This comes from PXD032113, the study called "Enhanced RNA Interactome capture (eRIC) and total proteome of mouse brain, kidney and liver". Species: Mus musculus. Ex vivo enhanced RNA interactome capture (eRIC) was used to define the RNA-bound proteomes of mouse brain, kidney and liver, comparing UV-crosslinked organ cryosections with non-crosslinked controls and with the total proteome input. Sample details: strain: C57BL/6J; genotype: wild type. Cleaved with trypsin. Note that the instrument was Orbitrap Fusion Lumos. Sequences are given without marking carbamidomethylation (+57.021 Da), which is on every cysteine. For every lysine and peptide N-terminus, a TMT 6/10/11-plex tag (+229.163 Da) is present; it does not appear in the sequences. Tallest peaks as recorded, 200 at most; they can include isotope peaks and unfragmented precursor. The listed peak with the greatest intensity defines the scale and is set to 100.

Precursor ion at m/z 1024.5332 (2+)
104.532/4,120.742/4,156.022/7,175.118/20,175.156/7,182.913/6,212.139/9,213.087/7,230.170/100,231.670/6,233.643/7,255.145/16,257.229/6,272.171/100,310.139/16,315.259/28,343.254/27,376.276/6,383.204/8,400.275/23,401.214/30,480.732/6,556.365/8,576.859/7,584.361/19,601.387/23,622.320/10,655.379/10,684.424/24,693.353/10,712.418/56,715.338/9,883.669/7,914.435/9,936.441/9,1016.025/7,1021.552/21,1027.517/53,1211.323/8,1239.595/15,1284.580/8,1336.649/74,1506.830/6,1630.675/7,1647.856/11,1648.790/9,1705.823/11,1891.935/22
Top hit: LGPSQPPDLAQAQDEPR - 99%
Calculated monoisotopic mass: 2047.0537 Da | Precursor mass error: -0.9 ppm | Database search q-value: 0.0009 | Protein: Transcriptional activator protein Pur-alpha (Pura, P42669) | Measured neutral mass: 2047.052 Da | Stretches of unproven order: P3-S4, P7-D8, A10-Q11, A12-D14
Explained peaks:
mz,ion
230.170,tag ion
272.171,y2
1336.649,y12
712.418,b5
1027.517,y9
401.214,y3
315.259,a1
343.254,b1
684.424,a5
400.275,b2
1021.552,b8
175.118,y1
584.361,b4
310.139,internal-PPD
255.145,y2-NH3
1239.595,y11
1647.856,b14
1705.823,y16
622.320,internal-PPDLAQ
914.435,y8
1648.790,y15
715.338,y6
383.204,y3-H2O
556.365,a4
1016.025,parent-NH3++
213.087,internal-PD